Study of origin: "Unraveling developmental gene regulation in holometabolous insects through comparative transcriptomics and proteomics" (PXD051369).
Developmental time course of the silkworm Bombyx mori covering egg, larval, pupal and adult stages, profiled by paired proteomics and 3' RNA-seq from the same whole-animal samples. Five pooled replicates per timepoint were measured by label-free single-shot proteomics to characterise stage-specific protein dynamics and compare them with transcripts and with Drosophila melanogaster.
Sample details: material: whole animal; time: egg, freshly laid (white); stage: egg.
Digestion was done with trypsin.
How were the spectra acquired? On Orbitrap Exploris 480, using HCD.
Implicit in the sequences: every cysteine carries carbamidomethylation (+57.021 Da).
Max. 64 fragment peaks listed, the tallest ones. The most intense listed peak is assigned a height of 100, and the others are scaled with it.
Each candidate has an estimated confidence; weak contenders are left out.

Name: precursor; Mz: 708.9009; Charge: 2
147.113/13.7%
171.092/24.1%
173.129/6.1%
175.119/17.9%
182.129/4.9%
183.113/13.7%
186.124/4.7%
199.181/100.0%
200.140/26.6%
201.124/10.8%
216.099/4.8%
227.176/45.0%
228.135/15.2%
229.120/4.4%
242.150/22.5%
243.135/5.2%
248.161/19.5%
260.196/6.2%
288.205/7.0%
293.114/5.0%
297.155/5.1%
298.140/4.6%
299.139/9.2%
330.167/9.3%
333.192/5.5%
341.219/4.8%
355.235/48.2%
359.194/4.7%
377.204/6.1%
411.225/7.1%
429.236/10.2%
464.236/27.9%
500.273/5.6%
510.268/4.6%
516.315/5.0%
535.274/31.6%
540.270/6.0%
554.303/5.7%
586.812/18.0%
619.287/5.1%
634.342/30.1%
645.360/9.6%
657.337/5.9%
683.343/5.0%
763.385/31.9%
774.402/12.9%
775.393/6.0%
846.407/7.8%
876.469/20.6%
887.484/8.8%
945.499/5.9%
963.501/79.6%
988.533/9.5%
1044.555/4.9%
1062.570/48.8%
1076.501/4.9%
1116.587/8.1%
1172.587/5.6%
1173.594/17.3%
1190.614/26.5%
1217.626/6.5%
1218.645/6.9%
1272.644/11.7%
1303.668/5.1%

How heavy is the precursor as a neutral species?
Computed: 1415.787 Da. Method: (m/z − 1.00728) × 2.

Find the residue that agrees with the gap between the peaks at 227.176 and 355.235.
The gap comes to 128.059. The residue that fits is glutamine (Q), residue mass 128.059.

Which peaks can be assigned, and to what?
{"147.113": "y1", "173.129": "internal SL-CO", "183.113": "internal SL-H2O", "199.181": "a2", "200.140": "internal QV-CO", "201.124": "internal SL", "227.176": "b2", "228.135": "internal QV", "229.120": "internal EV", "242.150": "internal LQ", "243.135": "internal LE", "248.161": "y2", "330.167": "internal SLE", "355.235": "b3", "359.194": "y3-H2O", "377.204": "y3", "429.236": "internal VSLE", "464.236": "y4", "535.274": "y5", "586.812": "y11-H2O++", "634.342": "y6", "763.385": "y7", "876.469": "y8", "945.499": "y9-H2O", "963.501": "y9", "1044.555": "y10-H2O", "1062.570": "y10", "1173.594": "y11-NH3"}

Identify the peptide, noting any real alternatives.
LLQVSLEVASETK [0.99]
Probable second peptide in the scan: ILNTEYEMYLK, charge 2, m/z 708.86; its peaks: y2 260.196, b3 341.219, y4 554.303, y5 683.343, y6 846.407, y8 1076.501